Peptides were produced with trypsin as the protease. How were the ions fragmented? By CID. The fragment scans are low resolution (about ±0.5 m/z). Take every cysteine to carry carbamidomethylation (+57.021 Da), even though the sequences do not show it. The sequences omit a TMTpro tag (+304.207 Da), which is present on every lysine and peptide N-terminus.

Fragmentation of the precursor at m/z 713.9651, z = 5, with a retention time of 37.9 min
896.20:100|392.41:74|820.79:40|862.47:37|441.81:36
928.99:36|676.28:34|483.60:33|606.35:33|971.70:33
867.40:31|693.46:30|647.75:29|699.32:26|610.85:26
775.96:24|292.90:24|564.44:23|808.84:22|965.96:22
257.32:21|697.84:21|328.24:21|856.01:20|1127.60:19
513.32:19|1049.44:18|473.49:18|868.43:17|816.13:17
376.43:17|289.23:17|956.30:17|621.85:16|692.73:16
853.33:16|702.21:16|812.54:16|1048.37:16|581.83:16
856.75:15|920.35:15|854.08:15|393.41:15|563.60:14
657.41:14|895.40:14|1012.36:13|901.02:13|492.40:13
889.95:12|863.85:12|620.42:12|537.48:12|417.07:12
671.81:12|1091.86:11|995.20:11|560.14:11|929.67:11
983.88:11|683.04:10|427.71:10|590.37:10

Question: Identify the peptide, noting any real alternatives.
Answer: AHAAQVTCVAASPHKDSVFLSCSEDNR
Conf.: 99%

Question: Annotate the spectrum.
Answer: 257.32 = b2++, 289.23 = y2+, 292.90 = b3++, 328.24 = b4++, 376.43 = b1+, 392.41 = b5++, 441.81 = b6++, 492.40 = b7++, 513.32 = b2+, 564.44 = y9++, 620.42 = y5+, 621.85 = b9++, 657.41 = b10++ or y11++, 853.33 = b14++, 867.40 = y7+, 868.43 = y7+ isotope, 1048.37 = y15++, 1091.86 = y16++

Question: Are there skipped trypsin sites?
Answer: 1, located after K15.

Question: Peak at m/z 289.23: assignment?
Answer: The signal at m/z 289.23 is annotated y2+: the last 2 residues (NR), charge 1+.